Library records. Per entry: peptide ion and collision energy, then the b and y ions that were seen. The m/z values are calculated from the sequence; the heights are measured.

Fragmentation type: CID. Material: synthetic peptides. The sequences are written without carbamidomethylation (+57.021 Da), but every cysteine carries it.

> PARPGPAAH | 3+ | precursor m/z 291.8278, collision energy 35
156.08 32 y1
169.10 2 b2
198.11 7 y4(2+)
211.63 4 b4(2+)
227.11 3 y2
240.14 3 b5(2+)
275.14 8 y6(2+)
298.15 2 y3
324.18 14 b7(2+)
325.20 8 b3
353.19 17 y7(2+)
359.70 30 b8(2+)
388.71 100 y8(2+)
395.20 3 y4
479.27 3 b5
549.28 1 y6

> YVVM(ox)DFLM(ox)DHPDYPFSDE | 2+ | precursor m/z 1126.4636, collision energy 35
362.21 8 b3
509.24 17 b4
594.24 6 y5
624.27 10 b5
741.30 2 y12(2+)
748.32 4 b12(2+)
757.30 96 y6
771.34 3 b6
829.85 2 b13(2+)
872.33 10 y7
878.37 4 b14(2+)
884.42 35 b7
945.86 31 y15(2+)
969.38 44 y8
995.40 86 y16(2+)
1031.46 18 b8
1044.93 6 y17(2+)
1052.94 2 b17(2+)
1106.44 34 y9
1146.48 9 b9
1221.47 20 y10
1283.54 20 b10
1368.50 58 y11
1380.60 8 b11
1481.59 30 y12
1495.62 100 b12
1628.66 28 y13
1658.69 3 b13
1743.68 22 y14
1890.72 2 y15
1989.84 4 b16

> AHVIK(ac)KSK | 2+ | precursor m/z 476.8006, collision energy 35
147.11 4 y1
209.10 75 b2
234.14 8 y2
308.17 49 b3
323.22 1 y5(2+)
360.23 2 b6(2+)
362.24 6 y3
372.75 1 y6(2+)
403.75 8 b7(2+)
421.26 10 b4
441.28 35 y7(2+)
532.35 19 y4
591.36 15 b5
645.43 63 y5
719.46 14 b6
744.50 100 y6
806.49 12 b7
881.56 1 y7

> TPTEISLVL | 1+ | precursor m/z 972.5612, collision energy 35
429.20 5 b4
542.28 15 b5
544.37 1 y5
629.31 7 b6
742.40 28 b7
841.47 100 b8

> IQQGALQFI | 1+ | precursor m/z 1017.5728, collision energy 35
370.21 5 b3
407.23 4 y3
427.23 4 b4
498.27 16 b5
520.31 2 y4
611.35 29 b6
648.37 7 y6
739.41 55 b7
776.43 38 y7
886.48 100 b8
904.49 4 y8

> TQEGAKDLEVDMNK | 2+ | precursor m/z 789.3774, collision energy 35
230.11 7 b2
261.16 12 y2
359.16 13 b3
365.67 2 b7(2+)
392.20 52 y3
416.18 3 b4
424.71 2 y7(2+)
482.23 1 y8(2+)
486.74 14 b9(2+)
487.21 14 b5
507.22 45 y4
546.27 3 y9(2+)
581.79 3 y10(2+)
593.78 15 b11(2+)
606.29 47 y5
610.30 20 y11(2+)
615.31 16 b6
659.30 4 b12(2+)
674.82 100 y12(2+)
716.32 5 b13(2+)
730.34 45 b7
735.33 33 y6
738.85 9 y13(2+)
843.42 19 b8
848.42 47 y7
963.45 78 y8
972.46 44 b9
1071.53 48 b10
1091.54 52 y9
1162.58 12 y10
1186.56 91 b11
1219.60 61 y11
1317.60 31 b12
1348.64 47 y12
1431.64 16 b13

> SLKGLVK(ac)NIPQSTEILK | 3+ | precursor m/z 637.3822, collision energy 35
329.22 2 b3
384.75 3 b7(2+)
441.77 13 b8(2+)
458.26 53 y8(2+)
498.32 83 b9(2+)
514.80 4 y9(2+)
546.84 2 b10(2+)
571.82 1 y10(2+)
598.39 8 b6
603.37 2 y5
610.87 3 b11(2+)
656.88 6 y11(2+)
690.40 4 y6
706.41 2 y12(2+)
768.50 5 b7
769.43 2 b14(2+)
791.46 1 y14(2+)
818.46 3 y7
825.97 4 b15(2+)
855.51 2 y15(2+)
882.54 18 b8
915.51 100 y8
995.62 20 b9
1028.60 1 y9
1142.64 2 y10

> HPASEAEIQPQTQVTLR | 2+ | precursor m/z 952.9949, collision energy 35
288.20 22 y2
389.25 7 y3
488.32 7 y4
522.23 4 b5
593.27 4 b6
616.38 4 y5
717.43 7 y6
722.31 13 b7
809.40 2 b15(2+)
835.39 42 b8
845.48 4 y7
884.47 80 y16(2+)
942.54 89 y8
963.45 22 b9
1070.60 69 y9
1183.68 33 y10
1289.61 4 b12
1312.72 13 y11
1383.76 22 y12
1417.67 2 b13
1512.80 4 y13
1516.74 7 b14
1599.83 38 y14
1670.87 100 y15
1730.87 4 b16
1767.92 2 y16

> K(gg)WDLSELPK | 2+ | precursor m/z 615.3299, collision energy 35
244.17 36 y2
287.17 2 y5(2+)
343.71 2 y6(2+)
357.25 12 y3
372.69 7 b5(2+)
401.22 13 y7(2+)
429.22 34 b2
437.21 4 b6(2+)
486.29 8 y4
493.75 3 b7(2+)
494.26 2 y8(2+)
542.28 6 b8(2+)
544.25 21 b3
573.32 28 y5
657.34 11 b4
686.41 24 y6
744.37 11 b5
801.44 100 y7
873.41 15 b6
986.49 51 b7
987.51 32 y8
1083.55 5 b8

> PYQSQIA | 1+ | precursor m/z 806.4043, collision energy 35
261.12 3 b2
389.18 26 b3
476.21 6 b4
546.29 3 y5
604.27 43 b5
717.36 100 b6

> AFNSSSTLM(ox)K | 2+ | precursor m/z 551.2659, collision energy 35
219.11 23 b2
294.15 8 y2
298.16 1 y5(2+)
333.16 14 b3
341.68 2 y6(2+)
385.19 3 y7(2+)
407.23 9 y3
420.19 20 b4
442.21 26 y8(2+)
507.22 32 b5
508.28 42 y4
515.75 29 y9(2+)
594.25 6 b6
595.31 45 y5
682.34 55 y6
695.30 6 b7
769.38 56 y7
808.38 4 b8
883.42 100 y8
955.42 16 b9

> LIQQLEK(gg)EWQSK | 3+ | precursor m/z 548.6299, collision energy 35
227.18 25 b2
234.14 8 y2
355.23 5 b3
362.20 6 y3
460.24 24 y6(2+)
483.29 7 b4
484.28 6 b7(2+)
524.76 14 y7(2+)
581.30 12 y8(2+)
596.38 7 b5
641.84 2 b9(2+)
645.33 11 y9(2+)
677.33 18 y5
705.87 3 b10(2+)
709.36 100 y10(2+)
725.42 9 b6
749.39 3 b11(2+)
765.90 15 y11(2+)
919.46 5 y6
1048.51 2 y7
1161.59 2 y8

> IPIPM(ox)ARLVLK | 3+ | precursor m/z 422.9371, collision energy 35
211.14 4 b2
472.35 18 y4
504.31 2 b9(2+)
528.83 13 y9(2+)
560.85 3 b10(2+)
577.36 100 y10(2+)

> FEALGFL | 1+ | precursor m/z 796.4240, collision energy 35
277.12 6 b2
279.17 2 y2
336.19 2 y3
348.16 16 b3
449.28 11 y4
461.24 11 b4
518.26 13 b5
520.31 11 y5
665.33 100 b6